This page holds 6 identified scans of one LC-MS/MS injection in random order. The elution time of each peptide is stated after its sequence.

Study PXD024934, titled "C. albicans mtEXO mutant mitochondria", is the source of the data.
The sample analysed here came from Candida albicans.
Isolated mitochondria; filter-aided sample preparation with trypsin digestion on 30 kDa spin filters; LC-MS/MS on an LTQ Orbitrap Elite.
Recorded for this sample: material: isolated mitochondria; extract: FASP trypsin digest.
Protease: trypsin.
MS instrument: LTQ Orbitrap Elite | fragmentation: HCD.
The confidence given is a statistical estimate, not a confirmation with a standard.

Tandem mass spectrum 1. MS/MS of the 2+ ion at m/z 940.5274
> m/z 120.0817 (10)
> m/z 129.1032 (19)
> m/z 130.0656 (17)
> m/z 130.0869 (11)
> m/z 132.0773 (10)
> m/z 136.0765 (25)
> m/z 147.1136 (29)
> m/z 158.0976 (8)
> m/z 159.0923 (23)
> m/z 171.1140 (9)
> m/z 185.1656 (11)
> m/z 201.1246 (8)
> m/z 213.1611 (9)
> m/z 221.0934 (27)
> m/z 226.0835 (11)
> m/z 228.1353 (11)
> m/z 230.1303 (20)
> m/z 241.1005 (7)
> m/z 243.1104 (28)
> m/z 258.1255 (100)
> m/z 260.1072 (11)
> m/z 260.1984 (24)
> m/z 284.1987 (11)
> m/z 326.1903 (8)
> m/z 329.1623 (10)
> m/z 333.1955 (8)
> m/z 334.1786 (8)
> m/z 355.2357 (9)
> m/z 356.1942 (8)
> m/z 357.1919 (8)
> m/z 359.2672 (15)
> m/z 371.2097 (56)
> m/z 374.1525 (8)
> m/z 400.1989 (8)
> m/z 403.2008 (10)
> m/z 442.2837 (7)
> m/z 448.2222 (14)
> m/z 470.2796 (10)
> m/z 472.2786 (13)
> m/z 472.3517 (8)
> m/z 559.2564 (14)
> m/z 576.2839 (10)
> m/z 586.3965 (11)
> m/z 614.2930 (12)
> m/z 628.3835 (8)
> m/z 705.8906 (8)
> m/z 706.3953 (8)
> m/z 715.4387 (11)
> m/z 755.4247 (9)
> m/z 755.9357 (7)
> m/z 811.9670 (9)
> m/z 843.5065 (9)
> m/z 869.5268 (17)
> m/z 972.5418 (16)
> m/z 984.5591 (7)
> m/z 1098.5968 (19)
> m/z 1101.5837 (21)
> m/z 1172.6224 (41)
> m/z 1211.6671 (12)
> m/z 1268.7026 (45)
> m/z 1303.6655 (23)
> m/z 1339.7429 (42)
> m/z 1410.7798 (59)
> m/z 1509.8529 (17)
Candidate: WALVAAGLNDIQRPVEK
P(correct): 99%
Could also be: none close
What each peak is: b2 at 258.1255 | y13 at 1410.7798 | b3 at 371.2097 | y11 at 1268.7026 | y12 at 1339.7429 | y1 at 147.1136 | immonium W at 159.0923 | a2 at 230.1303 | y1-18 at 129.1032 | y9 at 1098.5968 | y7 at 869.5268 | y14 at 1509.8529 | y4 at 472.2786 | int. LN at 228.1353 | int. LV-28 at 185.1656 | y1-17 at 130.0869 | int. ALV at 284.1987 | b4 at 470.2796 | int. ALVA at 355.2357 | y15^2 at 811.9670 | y14^2 at 755.4247 | int. LV at 213.1611 | int. VA at 171.1140 | y5 at 628.3835 | y13^2 13C at 706.3953 | y13^2 at 705.8906 | int. AGLN at 356.1942 | y8 at 984.5591 | a4 at 442.2837
Likely co-fragmented peptide: YGLNQMAEEQENLVLK (2+, m/z 939.97): b2 at 221.0934 | y2 at 260.1984 | b3 at 334.1786 | y3 at 359.2672 | b4 at 448.2222 | y4 at 472.3517 | b5 at 576.2839 | y5 at 586.3965 | y6 at 715.4387 | y8 at 972.5418 | y9 at 1101.5837 | y10 at 1172.6224 | y11 at 1303.6655
Recorded at 105.6 min

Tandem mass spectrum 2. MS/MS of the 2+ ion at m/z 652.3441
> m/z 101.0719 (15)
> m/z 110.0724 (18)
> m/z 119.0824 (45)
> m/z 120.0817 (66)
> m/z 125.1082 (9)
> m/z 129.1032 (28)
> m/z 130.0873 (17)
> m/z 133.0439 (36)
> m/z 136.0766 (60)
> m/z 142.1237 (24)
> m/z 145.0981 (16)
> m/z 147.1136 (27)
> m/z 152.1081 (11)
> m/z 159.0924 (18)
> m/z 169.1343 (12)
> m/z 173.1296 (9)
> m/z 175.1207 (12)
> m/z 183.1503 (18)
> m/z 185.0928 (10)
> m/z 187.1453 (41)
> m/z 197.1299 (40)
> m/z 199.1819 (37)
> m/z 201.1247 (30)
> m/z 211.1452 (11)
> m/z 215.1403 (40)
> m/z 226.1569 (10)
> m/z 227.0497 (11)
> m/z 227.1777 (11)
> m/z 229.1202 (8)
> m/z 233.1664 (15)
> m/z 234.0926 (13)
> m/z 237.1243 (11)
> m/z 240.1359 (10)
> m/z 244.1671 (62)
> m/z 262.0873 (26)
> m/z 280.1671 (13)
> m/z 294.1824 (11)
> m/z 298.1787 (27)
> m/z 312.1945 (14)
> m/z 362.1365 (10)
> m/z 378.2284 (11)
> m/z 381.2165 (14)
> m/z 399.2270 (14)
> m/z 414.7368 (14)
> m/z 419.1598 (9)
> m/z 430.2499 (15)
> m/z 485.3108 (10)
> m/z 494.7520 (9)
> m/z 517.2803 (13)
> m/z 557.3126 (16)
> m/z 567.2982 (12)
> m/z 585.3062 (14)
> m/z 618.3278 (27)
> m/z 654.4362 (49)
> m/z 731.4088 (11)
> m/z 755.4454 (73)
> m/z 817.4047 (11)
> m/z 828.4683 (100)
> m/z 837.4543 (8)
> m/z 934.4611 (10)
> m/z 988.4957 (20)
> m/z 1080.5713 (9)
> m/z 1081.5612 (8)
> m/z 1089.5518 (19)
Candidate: LTTC[+57.0215]PITSWPK
P(correct): 99%
Could also be: none close
What each peak is: y7 at 828.4683 | y2 at 244.1671 | a2 at 187.1453 | b2-18 at 197.1299 | b2 at 215.1403 | immonium C(cam) at 133.0439 | y1-18 at 129.1032 | b3-18 at 298.1787 | y5 at 618.3278 | y1 at 147.1136 | y8 at 988.4957 | y9 at 1089.5518 | immonium W at 159.0924 | y1-17 at 130.0873 | y3 at 430.2499 | int. PITSW at 585.3062 | y7^2 at 414.7368 | int. PITS at 399.2270 | int. PIT at 312.1945 | y4 at 517.2803 | y6 at 731.4088 | int. PIT-18 at 294.1824 | y2-18 at 226.1569 | y8^2 at 494.7520
Recorded at 78.8 min

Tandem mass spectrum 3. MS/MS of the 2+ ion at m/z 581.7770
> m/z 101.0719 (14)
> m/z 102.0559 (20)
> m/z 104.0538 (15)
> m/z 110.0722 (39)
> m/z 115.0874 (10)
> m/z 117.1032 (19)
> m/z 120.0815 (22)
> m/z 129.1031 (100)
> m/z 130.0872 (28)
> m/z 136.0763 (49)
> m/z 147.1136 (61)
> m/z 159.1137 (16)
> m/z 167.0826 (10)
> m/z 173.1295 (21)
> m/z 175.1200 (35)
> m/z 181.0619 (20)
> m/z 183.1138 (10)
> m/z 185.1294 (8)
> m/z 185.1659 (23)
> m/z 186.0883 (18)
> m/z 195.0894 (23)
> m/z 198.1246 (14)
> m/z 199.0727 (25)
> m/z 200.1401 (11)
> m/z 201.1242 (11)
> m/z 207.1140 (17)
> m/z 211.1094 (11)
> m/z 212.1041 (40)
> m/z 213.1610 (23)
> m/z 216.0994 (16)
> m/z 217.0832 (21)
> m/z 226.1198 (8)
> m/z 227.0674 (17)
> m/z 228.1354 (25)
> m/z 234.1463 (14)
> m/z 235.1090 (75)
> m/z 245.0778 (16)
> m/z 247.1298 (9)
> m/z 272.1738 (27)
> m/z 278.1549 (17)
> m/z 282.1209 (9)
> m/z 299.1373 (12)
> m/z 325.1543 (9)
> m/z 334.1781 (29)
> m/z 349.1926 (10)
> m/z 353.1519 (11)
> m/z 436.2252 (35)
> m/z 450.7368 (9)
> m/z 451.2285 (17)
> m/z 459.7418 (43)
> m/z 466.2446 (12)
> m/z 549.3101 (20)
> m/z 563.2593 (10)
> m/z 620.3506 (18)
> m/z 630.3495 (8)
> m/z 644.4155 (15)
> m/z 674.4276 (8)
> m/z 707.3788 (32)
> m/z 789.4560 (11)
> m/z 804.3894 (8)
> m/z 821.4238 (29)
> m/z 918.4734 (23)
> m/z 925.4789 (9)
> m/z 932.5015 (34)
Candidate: EDPNSAISAMK
P(correct): 99%
Could also be: none close
What each peak is: y1-18 at 129.1031 | y1 at 147.1136 | y9^2 at 459.7418 | y4 at 436.2252 | y7 at 707.3788 | y8 at 821.4238 | y1-17 at 130.0872 | y9 at 918.4734 | a2 at 217.0832 | a1 at 102.0559 | y5 at 549.3101 | y6 at 620.3506 | b2-18 at 227.0674 | y2 at 278.1549 | y9-17^2 at 451.2285 | b2 at 245.0778 | immonium M at 104.0538 | int. PNS at 299.1373 | y3 at 349.1926 | y9-18^2 at 450.7368 | y8-17 at 804.3894
Recorded at 51.2 min

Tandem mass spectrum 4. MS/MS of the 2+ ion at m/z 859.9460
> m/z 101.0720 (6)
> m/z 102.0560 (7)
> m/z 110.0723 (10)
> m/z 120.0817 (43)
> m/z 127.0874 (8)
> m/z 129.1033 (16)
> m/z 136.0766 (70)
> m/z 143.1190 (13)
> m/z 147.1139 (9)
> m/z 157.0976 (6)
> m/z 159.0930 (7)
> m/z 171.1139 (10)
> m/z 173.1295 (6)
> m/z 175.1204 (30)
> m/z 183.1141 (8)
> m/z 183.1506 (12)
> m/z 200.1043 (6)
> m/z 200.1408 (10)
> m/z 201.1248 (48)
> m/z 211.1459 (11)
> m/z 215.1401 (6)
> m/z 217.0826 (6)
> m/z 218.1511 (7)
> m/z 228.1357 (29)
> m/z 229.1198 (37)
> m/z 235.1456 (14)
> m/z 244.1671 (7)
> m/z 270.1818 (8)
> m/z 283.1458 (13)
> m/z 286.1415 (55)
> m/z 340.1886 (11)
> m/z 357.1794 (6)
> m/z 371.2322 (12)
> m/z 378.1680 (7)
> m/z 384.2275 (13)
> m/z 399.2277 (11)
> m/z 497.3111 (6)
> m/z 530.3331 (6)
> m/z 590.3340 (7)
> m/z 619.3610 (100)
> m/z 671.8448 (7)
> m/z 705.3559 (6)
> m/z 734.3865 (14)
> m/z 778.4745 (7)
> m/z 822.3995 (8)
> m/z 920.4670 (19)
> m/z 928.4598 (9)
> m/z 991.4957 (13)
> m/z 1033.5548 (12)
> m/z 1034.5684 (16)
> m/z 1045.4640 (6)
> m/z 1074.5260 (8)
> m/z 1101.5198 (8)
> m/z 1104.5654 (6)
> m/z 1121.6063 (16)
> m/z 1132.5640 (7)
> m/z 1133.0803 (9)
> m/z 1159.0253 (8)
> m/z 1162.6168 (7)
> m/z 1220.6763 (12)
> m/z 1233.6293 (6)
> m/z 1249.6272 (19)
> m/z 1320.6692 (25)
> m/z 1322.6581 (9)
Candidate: DLGIASELWDPSFIR
P(correct): 99%
Could also be: none close
What each peak is: y5 at 619.3610 | b3 at 286.1415 | a2 at 201.1248 | immonium F at 120.0817 | b2 at 229.1198 | y1 at 175.1204 | y11 at 1320.6692 | y7 at 920.4670 | y10 at 1249.6272 | y6 at 734.3865 | int. LG-28 at 143.1190 | a4 at 371.2322 | y8 at 1033.5548 | b4 at 399.2277 | int. LG at 171.1139 | immonium W at 159.0930 | immonium E at 102.0560 | int. SE at 217.0826
Recorded at 158.5 min

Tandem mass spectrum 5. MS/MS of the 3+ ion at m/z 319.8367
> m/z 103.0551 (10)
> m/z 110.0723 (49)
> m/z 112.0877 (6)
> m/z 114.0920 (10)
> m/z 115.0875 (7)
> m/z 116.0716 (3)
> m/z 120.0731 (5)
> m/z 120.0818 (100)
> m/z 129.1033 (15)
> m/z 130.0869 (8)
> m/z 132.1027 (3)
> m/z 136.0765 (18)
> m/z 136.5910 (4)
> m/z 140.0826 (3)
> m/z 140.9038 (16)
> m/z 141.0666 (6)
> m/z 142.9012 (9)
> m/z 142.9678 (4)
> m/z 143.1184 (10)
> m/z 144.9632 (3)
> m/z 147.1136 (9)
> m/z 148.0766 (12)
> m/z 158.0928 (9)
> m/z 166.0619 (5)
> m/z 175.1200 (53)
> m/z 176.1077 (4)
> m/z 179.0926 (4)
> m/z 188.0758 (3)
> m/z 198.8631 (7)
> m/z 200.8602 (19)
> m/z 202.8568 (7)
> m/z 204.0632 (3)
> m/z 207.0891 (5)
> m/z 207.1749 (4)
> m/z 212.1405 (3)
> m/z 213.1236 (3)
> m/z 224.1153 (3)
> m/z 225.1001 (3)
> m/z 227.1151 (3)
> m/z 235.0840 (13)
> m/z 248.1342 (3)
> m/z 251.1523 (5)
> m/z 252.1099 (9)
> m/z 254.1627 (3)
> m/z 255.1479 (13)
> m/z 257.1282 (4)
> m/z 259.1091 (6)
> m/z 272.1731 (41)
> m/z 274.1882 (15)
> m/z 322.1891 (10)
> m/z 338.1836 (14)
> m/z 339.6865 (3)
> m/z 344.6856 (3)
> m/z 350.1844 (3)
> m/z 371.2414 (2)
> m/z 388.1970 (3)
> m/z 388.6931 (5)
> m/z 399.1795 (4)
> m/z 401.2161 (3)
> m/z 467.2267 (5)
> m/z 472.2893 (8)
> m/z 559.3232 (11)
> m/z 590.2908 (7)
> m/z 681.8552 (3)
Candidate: FNHSTVPR
P(correct): 99%
Could also be: none close
What each peak is: immonium F at 120.0818 | y1 at 175.1200 | immonium H at 110.0723 | y2 at 272.1731 | y2-17 at 255.1479 | y5 at 559.3232 | y1-17 at 158.0928 | int. NH at 252.1099 | y4 at 472.2893 | immonium R-17 at 112.0877 | int. HS-18 at 207.0891 | y2^2 at 136.5910 | b3 at 399.1795 | int. NH-28 at 224.1153 | y6-18^2 at 339.6865 | y2-18 at 254.1627 | int. HS at 225.1001 | y3 at 371.2414
Recorded at 23.6 min

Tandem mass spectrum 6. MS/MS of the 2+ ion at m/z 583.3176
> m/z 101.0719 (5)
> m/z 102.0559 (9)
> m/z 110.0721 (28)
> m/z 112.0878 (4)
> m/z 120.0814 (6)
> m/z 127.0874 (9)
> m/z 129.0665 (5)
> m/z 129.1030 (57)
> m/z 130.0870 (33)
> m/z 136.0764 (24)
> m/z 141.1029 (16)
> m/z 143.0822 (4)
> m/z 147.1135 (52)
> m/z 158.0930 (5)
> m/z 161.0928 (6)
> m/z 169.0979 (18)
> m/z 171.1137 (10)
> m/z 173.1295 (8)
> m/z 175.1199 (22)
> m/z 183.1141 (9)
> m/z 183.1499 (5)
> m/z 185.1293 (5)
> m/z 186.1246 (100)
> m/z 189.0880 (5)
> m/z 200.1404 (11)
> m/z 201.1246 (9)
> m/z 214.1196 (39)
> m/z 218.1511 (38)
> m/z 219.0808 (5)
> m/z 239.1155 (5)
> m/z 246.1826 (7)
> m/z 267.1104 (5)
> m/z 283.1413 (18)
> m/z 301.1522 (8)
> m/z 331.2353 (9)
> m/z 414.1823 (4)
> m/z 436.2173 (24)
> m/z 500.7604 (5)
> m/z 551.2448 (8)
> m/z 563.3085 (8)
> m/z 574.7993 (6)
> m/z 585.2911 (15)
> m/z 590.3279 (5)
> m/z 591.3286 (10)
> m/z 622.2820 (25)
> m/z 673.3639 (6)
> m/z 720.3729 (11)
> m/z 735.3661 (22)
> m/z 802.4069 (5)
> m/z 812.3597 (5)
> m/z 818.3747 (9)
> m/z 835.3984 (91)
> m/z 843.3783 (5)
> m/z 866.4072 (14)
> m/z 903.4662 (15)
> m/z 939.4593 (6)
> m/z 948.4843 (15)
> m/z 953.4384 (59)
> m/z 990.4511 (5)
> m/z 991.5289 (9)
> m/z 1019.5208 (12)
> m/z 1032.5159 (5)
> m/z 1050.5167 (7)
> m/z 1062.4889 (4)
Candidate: RIYSAEDIAK
P(correct): 99%
Could also be: none close
What each peak is: b7 at 835.3984 | y1-18 at 129.1030 | y1 at 147.1135 | y2 at 218.1511 | y1-17 at 130.0870 | immonium Y at 136.0764 | b8 at 948.4843 | b9 at 1019.5208 | y2-18 at 200.1404 | b6 at 720.3729 | b5 at 591.3286 | y3 at 331.2353 | y2-17 at 201.1246 | immonium E at 102.0559 | a9 at 991.5289 | b7-17 at 818.3747 | precursor-17^2 at 574.7993 | immonium R-17 at 112.0878
Recorded at 39.0 min